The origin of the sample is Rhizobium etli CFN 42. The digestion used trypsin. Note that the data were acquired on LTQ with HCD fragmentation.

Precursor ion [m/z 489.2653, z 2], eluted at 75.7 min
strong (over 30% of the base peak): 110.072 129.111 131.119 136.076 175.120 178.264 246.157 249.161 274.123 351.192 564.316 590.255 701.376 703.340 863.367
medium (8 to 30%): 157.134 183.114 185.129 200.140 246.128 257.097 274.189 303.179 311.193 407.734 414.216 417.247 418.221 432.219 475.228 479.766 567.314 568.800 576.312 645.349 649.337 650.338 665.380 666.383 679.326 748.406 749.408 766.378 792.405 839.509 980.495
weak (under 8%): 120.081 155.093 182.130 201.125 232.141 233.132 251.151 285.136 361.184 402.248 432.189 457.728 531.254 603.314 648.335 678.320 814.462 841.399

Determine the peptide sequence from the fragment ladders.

The precursor ion at m/z 489.2653 carries charge 2+, so its neutral mass is 976.516 Da.

y ladder, starting at 19.018 for water plus a proton, read from the C-terminus:
y1 175.120: +156.102 = R
y3 417.247: +242.127 = a gap (could be E + L/I, or K + N, in either order)
y4 564.316: +147.069 = F
y5 701.376: +137.060 = H
y6 814.462: +113.086 = L/I
The whole peptide (MH+) lies 163.06 above the last y ion, matching Y

What the steps support is YLHF[242.127 Da]R; they leave the rest open. L = Leu or Ile.

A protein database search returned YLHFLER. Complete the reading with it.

242.127 = LE (calculated 242.127)
Total: 976.513 Da calculated, 976.516 Da from the precursor.

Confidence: confident, 99%
Fragment annotation:
| m/z | ion |
|---|---|
| 110.07 | immonium H |
| 120.08 | immonium F |
| 136.08 | immonium Y |
| 175.12 | y1 |
| 249.16 | a2 |
| 351.19 | y5++ |
| 407.73 | y6++ |
| 414.22 | b3 |
| 417.25 | y3 |
| 564.32 | y4 |
| 701.38 | y5 |
| 814.46 | y6 |